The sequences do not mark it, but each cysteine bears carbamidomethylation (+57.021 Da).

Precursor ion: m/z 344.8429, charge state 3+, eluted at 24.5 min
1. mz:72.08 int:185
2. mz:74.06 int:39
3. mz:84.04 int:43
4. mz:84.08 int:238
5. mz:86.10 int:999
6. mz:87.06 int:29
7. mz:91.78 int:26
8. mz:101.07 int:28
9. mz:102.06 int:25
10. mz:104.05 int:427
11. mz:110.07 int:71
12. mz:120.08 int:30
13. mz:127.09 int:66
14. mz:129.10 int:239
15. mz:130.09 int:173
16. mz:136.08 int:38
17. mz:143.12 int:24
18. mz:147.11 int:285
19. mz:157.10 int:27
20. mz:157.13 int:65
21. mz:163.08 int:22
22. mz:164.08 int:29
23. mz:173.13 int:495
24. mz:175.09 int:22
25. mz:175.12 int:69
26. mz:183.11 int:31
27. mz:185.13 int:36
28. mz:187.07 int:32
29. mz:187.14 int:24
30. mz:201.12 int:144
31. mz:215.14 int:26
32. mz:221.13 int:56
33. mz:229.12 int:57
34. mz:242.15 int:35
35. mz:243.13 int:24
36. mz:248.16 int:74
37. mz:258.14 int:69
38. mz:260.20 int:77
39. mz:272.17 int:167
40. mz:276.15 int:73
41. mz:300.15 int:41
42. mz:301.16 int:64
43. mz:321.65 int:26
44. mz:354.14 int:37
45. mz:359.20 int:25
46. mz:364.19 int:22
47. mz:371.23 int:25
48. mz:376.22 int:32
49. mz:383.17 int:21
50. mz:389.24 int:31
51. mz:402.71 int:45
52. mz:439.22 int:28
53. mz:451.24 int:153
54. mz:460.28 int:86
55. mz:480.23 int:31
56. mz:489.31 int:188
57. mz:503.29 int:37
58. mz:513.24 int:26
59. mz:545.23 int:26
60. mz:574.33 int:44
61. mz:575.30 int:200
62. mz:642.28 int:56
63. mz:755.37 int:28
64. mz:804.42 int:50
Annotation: {"y1++": 74.06, "imm E-H2O": 84.04, "imm K-NH3": 84.08, "imm L/I": 86.10, "imm E": 102.06, "imm M": 104.05, "y1-H2O": 129.10, "y1-NH3": 130.09, "y1": 147.11, "y2": 260.20, "y8+++": 301.16, "y6++": 359.20, "y3-H2O": 371.23, "y3": 389.24, "y7++": 402.71, "y8++": 451.24, "int(PSGRD)": 513.24, "int(PSGRDE)": 642.28, "y7": 804.42}
Candidate sequences:
#1 MPSGRDELK: 0.99
Modifications: none
Formula: C42H73N13O15S
Monoisotopic mass: 1031.5070 Da
Error: -0.1 ppm
Source protein: Collagen alpha-1(VI) chain (Col6a1, Q04857)
Protein positions: 105-113
Taxon: Mus musculus
Precursor neutral mass: 1031.507 Da

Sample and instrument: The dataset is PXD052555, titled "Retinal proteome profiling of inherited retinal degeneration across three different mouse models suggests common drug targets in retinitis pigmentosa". The sample analysed here came from Mus musculus. Frozen retinas ground in liquid nitrogen, lysed in SDC buffer, reduced with TCEP, alkylated with chloroacetamide, digested with Lys-C and trypsin, desalted on C18; label-free DDA LC-MS/MS on Q Exactive, MaxQuant/MaxLFQ quantification. Conditions of this sample: material: retina; genotype: Pde6b rd10 homozygous; health: retinitis pigmentosa model; time: postnatal day 38; setting: dark rearing to postnatal day 28, then cyclic light rearing for 9 days; sex: female. Protease used: trypsin. Acquired on Q Exactive with HCD.